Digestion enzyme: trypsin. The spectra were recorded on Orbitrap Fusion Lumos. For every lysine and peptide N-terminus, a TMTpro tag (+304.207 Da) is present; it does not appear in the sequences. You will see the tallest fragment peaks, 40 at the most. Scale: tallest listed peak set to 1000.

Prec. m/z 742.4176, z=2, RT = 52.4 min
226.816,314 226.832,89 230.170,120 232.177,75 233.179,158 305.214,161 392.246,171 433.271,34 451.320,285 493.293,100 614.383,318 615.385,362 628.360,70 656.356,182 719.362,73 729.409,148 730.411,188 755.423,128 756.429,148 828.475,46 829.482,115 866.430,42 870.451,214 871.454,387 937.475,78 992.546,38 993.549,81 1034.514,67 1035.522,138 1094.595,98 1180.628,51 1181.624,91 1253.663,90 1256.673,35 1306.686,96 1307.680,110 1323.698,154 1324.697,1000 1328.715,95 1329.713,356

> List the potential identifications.
STYVDYK, 0.99

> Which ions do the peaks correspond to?
305.214: whole tag, 392.246: b1, 451.320: y1, 493.293: b2, 614.383: y2, 628.360: a3, 656.356: b3, 729.409: y3, 755.423: b4, 828.475: y4, 870.451: b5

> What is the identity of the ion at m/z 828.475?
What appears at m/z 828.475 is y4, namely the last 4 residues (VDYK), charge 1+.